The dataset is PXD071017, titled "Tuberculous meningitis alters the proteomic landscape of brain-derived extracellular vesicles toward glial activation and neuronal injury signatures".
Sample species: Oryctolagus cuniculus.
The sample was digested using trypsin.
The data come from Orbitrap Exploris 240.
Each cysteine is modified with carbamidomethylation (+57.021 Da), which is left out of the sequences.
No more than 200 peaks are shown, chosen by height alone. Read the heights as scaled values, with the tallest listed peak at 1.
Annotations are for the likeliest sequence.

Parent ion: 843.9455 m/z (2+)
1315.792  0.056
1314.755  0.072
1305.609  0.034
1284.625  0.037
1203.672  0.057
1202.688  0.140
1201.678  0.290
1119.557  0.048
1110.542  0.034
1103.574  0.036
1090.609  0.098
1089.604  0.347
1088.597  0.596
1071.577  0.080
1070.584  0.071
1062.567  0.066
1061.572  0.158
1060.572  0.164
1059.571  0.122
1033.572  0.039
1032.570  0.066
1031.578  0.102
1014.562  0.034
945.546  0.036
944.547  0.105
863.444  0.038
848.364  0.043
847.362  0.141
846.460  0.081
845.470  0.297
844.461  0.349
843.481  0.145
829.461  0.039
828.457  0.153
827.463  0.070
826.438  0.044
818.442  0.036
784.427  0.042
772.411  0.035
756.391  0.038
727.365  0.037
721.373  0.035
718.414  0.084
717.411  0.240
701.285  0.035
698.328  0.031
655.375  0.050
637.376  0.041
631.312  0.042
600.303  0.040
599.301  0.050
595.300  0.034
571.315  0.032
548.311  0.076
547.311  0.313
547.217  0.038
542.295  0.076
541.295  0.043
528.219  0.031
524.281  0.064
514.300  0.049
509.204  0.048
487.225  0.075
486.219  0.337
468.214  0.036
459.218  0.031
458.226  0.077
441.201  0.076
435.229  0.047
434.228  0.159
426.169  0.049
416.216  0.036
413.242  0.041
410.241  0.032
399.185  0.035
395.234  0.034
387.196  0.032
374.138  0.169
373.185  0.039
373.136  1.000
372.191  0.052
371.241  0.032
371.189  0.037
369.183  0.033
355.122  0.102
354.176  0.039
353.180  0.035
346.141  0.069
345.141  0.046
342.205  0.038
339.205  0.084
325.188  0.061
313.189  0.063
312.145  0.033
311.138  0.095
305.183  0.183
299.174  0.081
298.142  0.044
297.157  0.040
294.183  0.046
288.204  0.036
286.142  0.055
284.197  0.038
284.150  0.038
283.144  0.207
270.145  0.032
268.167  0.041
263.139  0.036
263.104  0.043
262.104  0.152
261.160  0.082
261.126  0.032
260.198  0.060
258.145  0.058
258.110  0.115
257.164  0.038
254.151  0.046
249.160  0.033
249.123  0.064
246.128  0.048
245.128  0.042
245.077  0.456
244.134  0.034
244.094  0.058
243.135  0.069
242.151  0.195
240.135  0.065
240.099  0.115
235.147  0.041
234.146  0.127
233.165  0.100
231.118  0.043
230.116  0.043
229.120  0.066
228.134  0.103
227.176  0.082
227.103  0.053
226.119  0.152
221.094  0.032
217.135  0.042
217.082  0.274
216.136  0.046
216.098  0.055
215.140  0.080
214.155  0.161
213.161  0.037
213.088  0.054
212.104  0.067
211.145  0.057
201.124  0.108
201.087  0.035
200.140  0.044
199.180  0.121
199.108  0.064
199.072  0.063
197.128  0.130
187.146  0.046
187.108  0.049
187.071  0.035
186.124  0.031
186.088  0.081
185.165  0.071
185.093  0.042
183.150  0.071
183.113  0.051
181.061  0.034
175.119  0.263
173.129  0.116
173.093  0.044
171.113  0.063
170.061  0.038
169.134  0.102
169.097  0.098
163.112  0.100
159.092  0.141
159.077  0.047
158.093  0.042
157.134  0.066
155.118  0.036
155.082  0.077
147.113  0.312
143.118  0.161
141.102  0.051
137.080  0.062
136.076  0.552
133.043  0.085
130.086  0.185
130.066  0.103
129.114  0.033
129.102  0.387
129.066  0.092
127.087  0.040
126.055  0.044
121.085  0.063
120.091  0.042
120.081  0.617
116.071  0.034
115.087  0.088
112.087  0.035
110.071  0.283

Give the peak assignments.
y1-H2O 129.102
y1-NH3 130.086
y1 147.113
y2-H2O 216.136
a2 217.082
y2 234.146
y2 M+1 235.147
internal-LGS-H2O 240.135
b2 245.077
internal-LGS 258.145
internal-LLG 284.197
internal-QGI 299.174
y3 305.183
a3 345.141
b3-H2O 355.122
internal-GSVQ 372.191
b3 373.136
b3 M+1 374.138
internal-GILE 413.242
y4-H2O 416.216
y4 434.228
y4 M+1 435.229
a4 458.226
b4-H2O 468.214
b4 486.219
b4 M+1 487.225
y5 547.311
y5 M+1 548.311
b5 599.301
b5 M+1 600.303
y7 717.411
y7 M+1 718.414
y8-H2O 827.463
y8-NH3 828.457
y8-NH3 M+1 829.461
y9 944.547
y9 M+1 945.546
y10-NH3 1014.562
y10 1031.578
y11-H2O 1070.584
y11-NH3 1071.577
y11 1088.597
y11 M+1 1089.604
y11 M+2 1090.609
y12 1201.678
y12 M+1 1202.688
y13 1314.755

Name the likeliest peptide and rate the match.
DEQLLGSVQGILEASK (high, 99%)

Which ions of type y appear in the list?
y1, y2, y3, y4, y5, y7, y9, y10, y11, y12 and y13.

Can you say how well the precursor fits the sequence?
By calculation the m/z is 843.9491, which means an error of -4.2 ppm.

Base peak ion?
The annotation at m/z 373.136 is b3, which stands for the first 3 residues (DEQ), charge 1+.